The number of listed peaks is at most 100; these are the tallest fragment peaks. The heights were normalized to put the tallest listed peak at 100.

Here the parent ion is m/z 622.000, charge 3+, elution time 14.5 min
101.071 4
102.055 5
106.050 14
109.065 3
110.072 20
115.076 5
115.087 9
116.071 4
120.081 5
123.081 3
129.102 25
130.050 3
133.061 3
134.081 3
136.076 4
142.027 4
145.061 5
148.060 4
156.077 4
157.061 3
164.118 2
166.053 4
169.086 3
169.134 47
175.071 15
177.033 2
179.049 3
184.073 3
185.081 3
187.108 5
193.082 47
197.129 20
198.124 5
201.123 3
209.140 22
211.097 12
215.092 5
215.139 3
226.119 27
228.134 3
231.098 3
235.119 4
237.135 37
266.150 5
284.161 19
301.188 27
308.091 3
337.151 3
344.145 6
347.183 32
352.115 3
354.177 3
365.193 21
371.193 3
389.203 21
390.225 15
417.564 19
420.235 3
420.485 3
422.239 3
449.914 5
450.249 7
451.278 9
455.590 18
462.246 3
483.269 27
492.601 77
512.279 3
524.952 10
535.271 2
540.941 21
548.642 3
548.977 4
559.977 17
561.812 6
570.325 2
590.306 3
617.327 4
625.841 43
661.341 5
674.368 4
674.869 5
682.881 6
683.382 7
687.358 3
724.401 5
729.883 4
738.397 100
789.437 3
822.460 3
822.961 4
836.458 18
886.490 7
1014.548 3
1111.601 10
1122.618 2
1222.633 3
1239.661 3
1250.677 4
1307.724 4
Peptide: HVQPQAKPHVQPQPVSS
Match probability: 0.99
PTMs: none
Formula: C82H130N26O24
Calculated monoisotopic mass: 1862.9751 Da
Backbone bonds with an ion: 14 of 16
Taxon: Mus musculus
Residues the ladder does not order: H1-V2, P14-V15
Assignments: 738.397 [b13++], 193.082 [y2], 169.134 [int(PV-CO)], 625.841 [b11++], 237.135 [b2], 347.183 [b3-H2O], 226.119 [int(QP)], 209.140 [a2], 365.193 [b3], 389.203 [y4], 197.129 [int(PV)], 110.072 [immonium H], 284.161 [int(PVS)], 836.458 [b15++], 175.071 [y2-H2O], 106.050 [y1], 886.490 [b8], 561.812 [b10++], 674.869 [b12++ iso1], 198.124 [int(QP-CO)], 661.341 [b6], 266.150 [int(PVS-H2O)], 187.108 [int(VS)], 617.327 [b11-NH3++], 235.119 [int(PH)], 674.368 [b12++], 101.071 [immonium Q], 1250.677 [b11], 729.883 [b13-NH3++], 228.134 [int(VQ)], 687.358 [int(PHVQPQ)], 422.239 [int(PQPV)], 789.437 [b7], 512.279 [b9++], 462.246 [b4], 354.177 [int(QPQ)], 590.306 [b5], 371.193 [y4-H2O], 1122.618 [b10]

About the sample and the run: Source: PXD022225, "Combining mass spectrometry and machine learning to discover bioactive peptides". Source organism: Mus musculus. Experimental condition: material: brain; strain: C57BL/KS; genotype: Lepr db/+; health: lean control; time: age 15 weeks. The peptides were analyzed without enzymatic digestion. Fragmentation method: HCD.